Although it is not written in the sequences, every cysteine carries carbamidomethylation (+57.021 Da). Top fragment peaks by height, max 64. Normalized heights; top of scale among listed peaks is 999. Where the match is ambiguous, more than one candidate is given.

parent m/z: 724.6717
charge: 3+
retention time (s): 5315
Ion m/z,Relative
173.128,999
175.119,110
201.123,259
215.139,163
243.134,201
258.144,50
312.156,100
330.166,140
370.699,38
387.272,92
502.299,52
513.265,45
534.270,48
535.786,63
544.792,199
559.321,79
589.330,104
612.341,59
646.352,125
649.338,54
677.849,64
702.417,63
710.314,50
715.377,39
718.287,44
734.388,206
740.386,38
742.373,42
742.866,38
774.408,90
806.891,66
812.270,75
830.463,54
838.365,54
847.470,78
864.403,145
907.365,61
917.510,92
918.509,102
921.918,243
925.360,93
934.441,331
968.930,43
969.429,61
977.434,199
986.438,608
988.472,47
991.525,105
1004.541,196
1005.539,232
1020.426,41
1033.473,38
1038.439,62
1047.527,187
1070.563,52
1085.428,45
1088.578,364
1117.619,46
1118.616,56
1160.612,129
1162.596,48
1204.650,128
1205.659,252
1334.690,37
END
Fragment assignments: {"175.119": "y1 +R", "387.272": "y3 +VL", "502.299": "y4 +D", "559.321": "y5 +G", "646.352": "y6 +S", "774.408": "y7 +Q", "934.441": "y8 +C", "1047.527": "y9 +I", "1160.612": "y10 +L", "649.338": "y11 2+ +H", "677.849": "y12 2+ +G", "742.373": "y13 2+ +E", "806.891": "y14 2+ +E", "864.403": "y15 2+ +D", "921.918": "y16 2+ +D", "986.438": "y17 2+ +E", "201.123": "b2 +SI", "330.166": "b3 +E", "977.434": "y17-H2O 2+", "312.156": "b3-H2O", "173.128": "a2", "215.139": "int. IE-CO", "243.134": "int. IE"}
Top candidate: SIEDDEEGHLICQSGDVLR
Reliability: 99%
Modified residues: only the fixed ones; Theoretical neutral mass: 2170.9801 Da; Mass error: +6.1 ppm; Intensity explained: 56%; Bonds covered: 16 of 18; Organism: Homo sapiens

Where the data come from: Source organism: Homo sapiens. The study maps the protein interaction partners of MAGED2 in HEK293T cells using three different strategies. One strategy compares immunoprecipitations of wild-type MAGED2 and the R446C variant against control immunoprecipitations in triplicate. Recorded for this sample: strain: HEK293T; material: cells. Proteolysis: trypsin. Dissociation method: HCD.